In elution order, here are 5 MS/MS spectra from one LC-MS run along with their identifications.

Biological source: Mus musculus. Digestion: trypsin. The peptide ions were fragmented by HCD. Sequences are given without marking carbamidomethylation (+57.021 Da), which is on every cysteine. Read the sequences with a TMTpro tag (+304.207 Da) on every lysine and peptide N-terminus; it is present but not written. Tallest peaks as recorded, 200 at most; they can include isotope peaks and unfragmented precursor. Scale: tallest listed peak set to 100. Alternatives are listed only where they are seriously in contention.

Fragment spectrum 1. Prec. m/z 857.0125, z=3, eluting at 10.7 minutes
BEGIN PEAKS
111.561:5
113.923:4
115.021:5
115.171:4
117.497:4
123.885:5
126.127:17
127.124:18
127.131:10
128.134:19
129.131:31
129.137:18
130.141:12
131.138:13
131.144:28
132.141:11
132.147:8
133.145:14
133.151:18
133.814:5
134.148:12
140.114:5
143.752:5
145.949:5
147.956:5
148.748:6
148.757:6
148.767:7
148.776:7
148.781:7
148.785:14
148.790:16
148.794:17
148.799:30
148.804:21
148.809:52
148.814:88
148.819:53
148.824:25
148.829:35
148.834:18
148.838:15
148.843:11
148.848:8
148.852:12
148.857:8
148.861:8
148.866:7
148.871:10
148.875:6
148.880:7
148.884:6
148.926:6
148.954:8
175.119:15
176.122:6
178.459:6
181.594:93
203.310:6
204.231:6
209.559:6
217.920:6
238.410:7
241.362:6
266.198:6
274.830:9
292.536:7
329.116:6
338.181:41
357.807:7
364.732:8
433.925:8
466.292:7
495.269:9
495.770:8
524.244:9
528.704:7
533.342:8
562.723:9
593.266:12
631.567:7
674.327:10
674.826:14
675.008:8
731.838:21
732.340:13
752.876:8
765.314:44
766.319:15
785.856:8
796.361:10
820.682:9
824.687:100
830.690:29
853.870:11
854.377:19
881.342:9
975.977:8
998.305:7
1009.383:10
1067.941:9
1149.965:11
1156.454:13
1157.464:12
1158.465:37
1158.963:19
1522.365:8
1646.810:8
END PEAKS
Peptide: VQGREDENDDEDGDS(+79.97)GEYR
Reliability: 0.90
Calculated mass: 2568.0210 Da; Intensity explained: 31%; Protein's organism: Mus musculus; Order not shown by the fragments: V1-D6, E7-D9, G13-S15, G16-E17
Fragment annotation:
m/z 126.127: reporter
m/z 127.124: reporter
m/z 127.131: reporter
m/z 128.134: reporter
m/z 129.131: reporter
m/z 129.137: reporter
m/z 130.141: reporter
m/z 131.138: reporter
m/z 131.144: reporter
m/z 132.141: reporter
m/z 132.147: reporter
m/z 133.145: reporter
m/z 133.151: reporter
m/z 134.148: reporter
m/z 175.119: y1
m/z 338.181: y2
m/z 495.269: b6 2+
m/z 495.770: b6 2+ isotope
m/z 524.244: y4
m/z 593.266: y5-H3PO4
m/z 674.327: b9 2+
m/z 674.826: b9 2+ isotope
m/z 731.838: b10 2+
m/z 732.340: b10 2+ isotope
m/z 765.314: y7-H3PO4
m/z 766.319: y7-H3PO4 isotope
m/z 796.361: b11 2+
m/z 853.870: b12 2+
m/z 854.377: b12 2+ isotope
m/z 1009.383: y9-H3PO4

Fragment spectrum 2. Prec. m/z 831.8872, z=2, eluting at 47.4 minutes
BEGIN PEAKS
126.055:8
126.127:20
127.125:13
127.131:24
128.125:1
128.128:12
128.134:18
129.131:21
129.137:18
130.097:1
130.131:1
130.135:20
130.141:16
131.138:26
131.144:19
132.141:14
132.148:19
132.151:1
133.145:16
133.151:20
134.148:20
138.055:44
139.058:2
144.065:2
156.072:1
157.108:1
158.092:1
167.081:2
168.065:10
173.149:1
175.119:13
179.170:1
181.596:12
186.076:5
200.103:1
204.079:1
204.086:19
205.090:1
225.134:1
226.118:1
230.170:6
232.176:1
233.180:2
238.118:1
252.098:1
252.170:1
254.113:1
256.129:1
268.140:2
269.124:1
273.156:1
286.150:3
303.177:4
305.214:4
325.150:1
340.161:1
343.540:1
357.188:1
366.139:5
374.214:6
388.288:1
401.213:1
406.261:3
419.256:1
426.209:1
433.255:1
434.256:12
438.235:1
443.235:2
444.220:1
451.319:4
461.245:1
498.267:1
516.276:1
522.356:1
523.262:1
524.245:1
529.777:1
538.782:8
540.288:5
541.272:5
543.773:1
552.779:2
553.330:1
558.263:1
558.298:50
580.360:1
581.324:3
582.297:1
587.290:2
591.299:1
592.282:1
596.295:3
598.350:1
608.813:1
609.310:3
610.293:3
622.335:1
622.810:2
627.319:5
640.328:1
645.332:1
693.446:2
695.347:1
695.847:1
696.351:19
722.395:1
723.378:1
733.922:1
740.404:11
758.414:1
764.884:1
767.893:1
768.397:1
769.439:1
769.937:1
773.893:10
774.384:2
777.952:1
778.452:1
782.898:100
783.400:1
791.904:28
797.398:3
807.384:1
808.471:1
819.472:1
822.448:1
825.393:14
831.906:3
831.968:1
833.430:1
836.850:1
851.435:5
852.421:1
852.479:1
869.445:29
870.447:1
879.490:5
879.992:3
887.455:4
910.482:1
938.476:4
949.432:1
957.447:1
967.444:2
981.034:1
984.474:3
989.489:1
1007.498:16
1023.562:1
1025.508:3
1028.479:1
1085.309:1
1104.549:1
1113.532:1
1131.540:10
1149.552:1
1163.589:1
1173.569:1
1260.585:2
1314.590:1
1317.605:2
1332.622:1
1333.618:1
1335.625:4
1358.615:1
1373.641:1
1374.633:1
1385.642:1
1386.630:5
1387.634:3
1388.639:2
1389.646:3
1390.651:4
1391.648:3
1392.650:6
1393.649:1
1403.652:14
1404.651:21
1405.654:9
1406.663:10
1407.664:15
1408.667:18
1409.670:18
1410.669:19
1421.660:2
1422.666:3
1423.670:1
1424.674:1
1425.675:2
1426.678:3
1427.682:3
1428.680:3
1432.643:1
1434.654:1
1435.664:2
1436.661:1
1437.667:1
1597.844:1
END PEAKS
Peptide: EFDELS(+79.97)PSAQR
Reliability: 0.99
Calculated mass: 1661.7623 Da; Intensity explained: 57%; Protein's organism: Mus musculus; Order not shown by the fragments: none
Fragment annotation:
m/z 126.127: reporter
m/z 127.125: reporter
m/z 127.131: reporter
m/z 128.125: reporter
m/z 128.128: reporter
m/z 128.134: reporter
m/z 129.131: reporter
m/z 129.137: reporter
m/z 130.131: reporter
m/z 130.135: reporter
m/z 130.141: reporter
m/z 131.138: reporter
m/z 131.144: reporter
m/z 132.141: reporter
m/z 132.148: reporter
m/z 132.151: reporter
m/z 133.145: reporter
m/z 133.151: reporter
m/z 134.148: reporter
m/z 157.108: y1-H2O
m/z 158.092: y1-NH3
m/z 175.119: y1
m/z 200.103: int. AQ
m/z 238.118: int. PSA-H2O
m/z 256.129: int. PSA
m/z 286.150: y2-NH3
m/z 303.177: y2
m/z 305.214: whole tag
m/z 357.188: y3-NH3
m/z 374.214: y3
m/z 406.261: a1
m/z 434.256: b1
m/z 443.235: y4-H2O
m/z 444.220: y4-NH3
m/z 461.245: y4
m/z 540.288: y5-H2O
m/z 541.272: y5-NH3
m/z 553.330: a2
m/z 558.298: y5
m/z 581.324: b2
m/z 627.319: y6-H3PO4
m/z 696.351: b3
m/z 740.404: y7-H3PO4
m/z 782.898: precursor-H3PO4 2+
m/z 783.400: precursor-H3PO4 2+ isotope
m/z 797.398: a4
m/z 807.384: b4-H2O
m/z 825.393: b4
m/z 869.445: y8-H3PO4
m/z 870.447: y8-H3PO4 isotope
m/z 910.482: a5
m/z 938.476: b5
m/z 984.474: y9-H3PO4
m/z 1007.498: b6-H3PO4
m/z 1104.549: b7-H3PO4
m/z 1131.540: y10-H3PO4

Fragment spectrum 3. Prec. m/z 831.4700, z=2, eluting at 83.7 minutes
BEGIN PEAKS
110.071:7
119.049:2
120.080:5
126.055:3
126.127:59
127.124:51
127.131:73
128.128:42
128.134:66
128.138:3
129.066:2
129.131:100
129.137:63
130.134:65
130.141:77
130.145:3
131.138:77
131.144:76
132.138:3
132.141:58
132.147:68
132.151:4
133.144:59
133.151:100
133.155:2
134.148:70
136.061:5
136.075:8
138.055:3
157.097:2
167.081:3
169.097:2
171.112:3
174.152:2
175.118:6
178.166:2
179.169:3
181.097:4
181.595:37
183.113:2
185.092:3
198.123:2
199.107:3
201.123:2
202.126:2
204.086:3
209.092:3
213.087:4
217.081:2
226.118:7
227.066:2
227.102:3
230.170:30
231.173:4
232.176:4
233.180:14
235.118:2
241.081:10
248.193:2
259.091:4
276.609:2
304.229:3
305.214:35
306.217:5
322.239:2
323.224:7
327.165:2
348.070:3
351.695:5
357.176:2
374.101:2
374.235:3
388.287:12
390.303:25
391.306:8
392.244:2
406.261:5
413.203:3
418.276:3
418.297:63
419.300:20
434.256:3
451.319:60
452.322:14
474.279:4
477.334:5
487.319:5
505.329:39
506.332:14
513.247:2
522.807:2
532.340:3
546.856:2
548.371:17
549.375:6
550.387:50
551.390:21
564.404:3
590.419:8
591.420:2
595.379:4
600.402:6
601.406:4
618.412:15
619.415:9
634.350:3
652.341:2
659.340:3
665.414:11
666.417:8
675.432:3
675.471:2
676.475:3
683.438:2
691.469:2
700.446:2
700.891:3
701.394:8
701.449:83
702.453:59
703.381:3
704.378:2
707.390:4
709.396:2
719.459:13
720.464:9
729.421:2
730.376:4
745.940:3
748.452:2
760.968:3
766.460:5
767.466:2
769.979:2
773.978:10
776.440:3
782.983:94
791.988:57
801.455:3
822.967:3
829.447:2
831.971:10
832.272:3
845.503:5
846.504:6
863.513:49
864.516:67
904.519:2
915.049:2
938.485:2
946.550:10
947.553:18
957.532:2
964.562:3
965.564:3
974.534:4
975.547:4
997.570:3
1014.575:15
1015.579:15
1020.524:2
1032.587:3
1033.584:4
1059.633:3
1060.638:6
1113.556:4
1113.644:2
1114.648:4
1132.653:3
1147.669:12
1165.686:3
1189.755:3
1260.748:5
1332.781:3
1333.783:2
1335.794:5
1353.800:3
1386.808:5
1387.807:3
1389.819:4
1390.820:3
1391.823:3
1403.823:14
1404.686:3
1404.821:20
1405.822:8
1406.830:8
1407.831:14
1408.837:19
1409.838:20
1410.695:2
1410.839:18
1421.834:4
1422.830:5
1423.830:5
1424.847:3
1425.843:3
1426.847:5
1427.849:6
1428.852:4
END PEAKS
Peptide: LSLT(+79.97)PTDVK
Reliability: 0.99
Calculated mass: 1660.9298 Da; Intensity explained: 66%; Protein's organism: Mus musculus; Order not shown by the fragments: none
Fragment annotation:
m/z 126.127: reporter
m/z 127.124: reporter
m/z 127.131: reporter
m/z 128.128: reporter
m/z 128.134: reporter
m/z 128.138: reporter
m/z 129.131: reporter
m/z 129.137: reporter
m/z 130.134: reporter
m/z 130.141: reporter
m/z 130.145: reporter
m/z 131.138: reporter
m/z 131.144: reporter
m/z 132.138: reporter
m/z 132.141: reporter
m/z 132.147: reporter
m/z 132.151: reporter
m/z 133.144: reporter
m/z 133.151: reporter
m/z 133.155: reporter
m/z 134.148: reporter
m/z 305.214: whole tag
m/z 306.217: whole tag isotope
m/z 390.303: a1
m/z 391.306: a1 isotope
m/z 413.203: int. PTDV
m/z 418.297: b1
m/z 419.300: b1 isotope
m/z 451.319: y1
m/z 452.322: y1 isotope
m/z 477.334: a2
m/z 487.319: b2-H2O
m/z 505.329: b2
m/z 506.332: b2 isotope
m/z 550.387: y2
m/z 551.390: y2 isotope
m/z 590.419: a3
m/z 591.420: a3 isotope
m/z 600.402: b3-H2O
m/z 601.406: b3-H2O isotope
m/z 618.412: b3
m/z 619.415: b3 isotope
m/z 665.414: y3
m/z 666.417: y3 isotope
m/z 701.449: b4-H3PO4
m/z 702.453: b4-H3PO4 isotope
m/z 748.452: y4-H2O
m/z 766.460: y4
m/z 767.466: y4 isotope
m/z 845.503: y5-H2O
m/z 863.513: y5
m/z 946.550: y6-H3PO4
m/z 1014.575: b7-H3PO4
m/z 1015.579: b7-H3PO4 isotope
m/z 1059.633: y7-H3PO4
m/z 1113.644: b8-H3PO4

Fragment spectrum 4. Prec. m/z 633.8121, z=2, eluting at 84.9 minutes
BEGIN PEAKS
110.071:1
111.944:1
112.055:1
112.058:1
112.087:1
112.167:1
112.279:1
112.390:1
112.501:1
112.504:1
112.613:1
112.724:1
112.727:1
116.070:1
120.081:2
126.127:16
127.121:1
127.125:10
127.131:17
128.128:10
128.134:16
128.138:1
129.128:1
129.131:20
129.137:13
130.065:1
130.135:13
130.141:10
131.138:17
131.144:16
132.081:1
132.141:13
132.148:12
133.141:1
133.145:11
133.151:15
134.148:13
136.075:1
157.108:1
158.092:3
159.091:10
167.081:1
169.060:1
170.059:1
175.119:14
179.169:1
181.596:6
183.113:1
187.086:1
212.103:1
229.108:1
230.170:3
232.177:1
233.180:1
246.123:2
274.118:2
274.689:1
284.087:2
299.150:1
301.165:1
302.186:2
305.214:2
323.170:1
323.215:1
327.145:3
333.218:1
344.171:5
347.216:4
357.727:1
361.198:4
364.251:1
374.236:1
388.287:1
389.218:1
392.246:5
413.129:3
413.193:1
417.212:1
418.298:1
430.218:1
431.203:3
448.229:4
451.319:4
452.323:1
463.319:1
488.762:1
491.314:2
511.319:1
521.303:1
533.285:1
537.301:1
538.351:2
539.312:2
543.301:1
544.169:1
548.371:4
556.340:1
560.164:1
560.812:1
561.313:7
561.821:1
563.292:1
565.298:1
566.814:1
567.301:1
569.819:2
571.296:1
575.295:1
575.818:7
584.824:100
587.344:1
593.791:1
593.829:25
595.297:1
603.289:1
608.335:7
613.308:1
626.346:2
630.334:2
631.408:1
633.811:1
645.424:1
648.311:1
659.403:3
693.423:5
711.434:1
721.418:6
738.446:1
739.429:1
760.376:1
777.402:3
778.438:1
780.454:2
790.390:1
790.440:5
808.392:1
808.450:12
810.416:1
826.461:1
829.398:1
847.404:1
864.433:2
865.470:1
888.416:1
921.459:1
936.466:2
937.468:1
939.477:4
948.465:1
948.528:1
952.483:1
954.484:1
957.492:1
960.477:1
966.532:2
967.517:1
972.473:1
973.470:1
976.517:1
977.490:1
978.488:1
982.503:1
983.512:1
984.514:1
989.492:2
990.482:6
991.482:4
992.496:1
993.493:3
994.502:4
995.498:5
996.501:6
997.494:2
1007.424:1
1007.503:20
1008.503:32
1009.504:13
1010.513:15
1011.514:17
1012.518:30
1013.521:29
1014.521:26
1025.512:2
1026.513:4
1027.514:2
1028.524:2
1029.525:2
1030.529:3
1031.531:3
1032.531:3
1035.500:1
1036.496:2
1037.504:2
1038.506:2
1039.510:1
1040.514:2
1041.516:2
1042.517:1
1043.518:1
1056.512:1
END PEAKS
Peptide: SFS(+79.97)LSWR
Reliability: 0.99
Calculated mass: 1265.6130 Da; Intensity explained: 52%; Protein's organism: Mus musculus; Order not shown by the fragments: none
Fragment annotation:
m/z 112.087: Imm-R-NH3
m/z 120.081: Imm-F
m/z 126.127: reporter
m/z 127.121: reporter
m/z 127.125: reporter
m/z 127.131: reporter
m/z 128.128: reporter
m/z 128.134: reporter
m/z 128.138: reporter
m/z 129.128: reporter
m/z 129.131: reporter
m/z 129.137: reporter
m/z 130.135: reporter
m/z 130.141: reporter
m/z 131.138: reporter
m/z 131.144: reporter
m/z 132.141: reporter
m/z 132.148: reporter
m/z 133.141: reporter
m/z 133.145: reporter
m/z 133.151: reporter
m/z 134.148: reporter
m/z 157.108: y1-H2O
m/z 158.092: y1-NH3
m/z 159.091: Imm-W
m/z 175.119: y1
m/z 246.123: int. SW-CO
m/z 274.118: int. SW
m/z 305.214: whole tag
m/z 344.171: y2-NH3
m/z 361.198: y2
m/z 364.251: a1
m/z 392.246: b1
m/z 430.218: y3-H2O
m/z 431.203: y3-NH3
m/z 448.229: y3
m/z 511.319: a2
m/z 521.303: b2-H2O
m/z 539.312: b2
m/z 543.301: y4-H2O
m/z 561.313: y4
m/z 584.824: precursor-H3PO4 2+
m/z 608.335: b3-H3PO4
m/z 630.334: y5-H3PO4
m/z 633.811: precursor 2+
m/z 721.418: b4-H3PO4
m/z 777.402: y6-H3PO4
m/z 808.450: b5-H3PO4
m/z 888.416: b5-H2O

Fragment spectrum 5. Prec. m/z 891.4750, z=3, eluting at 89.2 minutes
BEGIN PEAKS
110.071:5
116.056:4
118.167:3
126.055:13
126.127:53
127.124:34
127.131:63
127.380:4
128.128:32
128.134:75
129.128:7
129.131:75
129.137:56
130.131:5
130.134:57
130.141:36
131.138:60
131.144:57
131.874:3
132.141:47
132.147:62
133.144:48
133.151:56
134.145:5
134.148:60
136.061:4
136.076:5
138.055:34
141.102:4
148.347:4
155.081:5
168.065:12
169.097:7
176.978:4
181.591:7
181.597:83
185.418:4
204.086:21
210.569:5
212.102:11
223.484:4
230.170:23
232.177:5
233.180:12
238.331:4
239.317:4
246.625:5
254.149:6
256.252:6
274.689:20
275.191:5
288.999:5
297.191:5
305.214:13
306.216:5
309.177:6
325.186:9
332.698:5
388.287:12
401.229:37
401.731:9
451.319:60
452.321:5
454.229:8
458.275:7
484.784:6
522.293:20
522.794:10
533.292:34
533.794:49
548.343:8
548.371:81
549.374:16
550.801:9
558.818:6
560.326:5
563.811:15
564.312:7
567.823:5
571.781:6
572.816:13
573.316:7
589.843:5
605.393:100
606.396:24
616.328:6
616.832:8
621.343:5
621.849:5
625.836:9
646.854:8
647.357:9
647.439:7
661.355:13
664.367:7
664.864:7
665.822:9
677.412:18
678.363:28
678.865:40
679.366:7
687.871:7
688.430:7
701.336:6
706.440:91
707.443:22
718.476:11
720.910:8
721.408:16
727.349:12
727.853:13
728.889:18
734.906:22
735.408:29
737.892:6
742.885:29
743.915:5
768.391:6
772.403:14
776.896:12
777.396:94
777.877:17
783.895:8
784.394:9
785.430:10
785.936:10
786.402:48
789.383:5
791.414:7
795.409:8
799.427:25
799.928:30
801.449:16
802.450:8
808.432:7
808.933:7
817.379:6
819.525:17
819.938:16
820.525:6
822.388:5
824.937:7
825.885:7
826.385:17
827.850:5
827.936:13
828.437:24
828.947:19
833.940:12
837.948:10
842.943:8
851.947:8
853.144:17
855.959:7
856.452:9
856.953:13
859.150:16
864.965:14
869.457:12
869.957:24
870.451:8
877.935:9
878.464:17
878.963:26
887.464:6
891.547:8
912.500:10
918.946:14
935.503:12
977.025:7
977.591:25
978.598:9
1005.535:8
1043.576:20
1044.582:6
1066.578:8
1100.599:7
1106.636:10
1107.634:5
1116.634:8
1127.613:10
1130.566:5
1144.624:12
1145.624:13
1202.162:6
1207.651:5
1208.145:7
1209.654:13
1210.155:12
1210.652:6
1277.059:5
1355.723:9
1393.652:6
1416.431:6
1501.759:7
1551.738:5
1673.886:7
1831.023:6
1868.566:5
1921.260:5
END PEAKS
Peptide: GS(+79.97)RVDIETPNLEGTLTGPK
Reliability: 0.99
Calculated mass: 2671.4079 Da; Intensity explained: 58%; Protein's organism: Mus musculus; Order not shown by the fragments: G1-V4, D5-N10, G13-T14
Fragment annotation:
m/z 126.127: reporter
m/z 127.124: reporter
m/z 127.131: reporter
m/z 128.128: reporter
m/z 128.134: reporter
m/z 129.128: reporter
m/z 129.131: reporter
m/z 129.137: reporter
m/z 130.131: reporter
m/z 130.134: reporter
m/z 130.141: reporter
m/z 131.138: reporter
m/z 131.144: reporter
m/z 132.141: reporter
m/z 132.147: reporter
m/z 133.144: reporter
m/z 133.151: reporter
m/z 134.145: reporter
m/z 134.148: reporter
m/z 274.689: y2 2+
m/z 275.191: y2 2+ isotope
m/z 305.214: whole tag
m/z 306.216: whole tag isotope
m/z 325.186: int. PNL
m/z 401.229: b5-H3PO4 2+
m/z 401.731: b5-H3PO4 2+ isotope
m/z 451.319: y1
m/z 452.321: y1 isotope
m/z 454.229: int. PNLE
m/z 522.293: b7-H3PO4 2+
m/z 522.794: b7-H3PO4 2+ isotope
m/z 548.371: y2
m/z 549.374: y2 isotope
m/z 572.816: b8-H3PO4 2+
m/z 573.316: b8-H3PO4 2+ isotope
m/z 605.393: y3
m/z 606.396: y3 isotope
m/z 621.343: b9-H3PO4 2+
m/z 621.849: b9-H3PO4 2+ isotope
m/z 678.363: b10-H3PO4 2+
m/z 678.865: b10-H3PO4 2+ isotope
m/z 679.366: b10-H3PO4 2+ 2nd isotope
m/z 688.430: y4-H2O
m/z 706.440: y4
m/z 707.443: y4 isotope
m/z 727.349: b10 2+
m/z 727.853: b10 2+ isotope
m/z 734.906: b11-H3PO4 2+
m/z 735.408: b11-H3PO4 2+ isotope
m/z 783.895: b11 2+
m/z 784.394: b4
m/z 799.427: b12-H3PO4 2+
m/z 799.928: b12-H3PO4 2+ isotope
m/z 801.449: b5-H3PO4
m/z 802.450: b5-H3PO4 isotope
m/z 819.525: y5
m/z 820.525: y5 isotope
m/z 827.936: b13-H3PO4 2+
m/z 828.437: b13-H3PO4 2+ isotope
m/z 878.464: b14-H3PO4 2+
m/z 878.963: b14-H3PO4 2+ isotope
m/z 977.591: y7
m/z 978.598: y7 isotope
m/z 1043.576: b7-H3PO4
m/z 1044.582: b7-H3PO4 isotope
m/z 1106.636: y8
m/z 1107.634: y8 isotope
m/z 1144.624: b8-H3PO4
m/z 1145.624: b8-H3PO4 isotope
m/z 1355.723: b10-H3PO4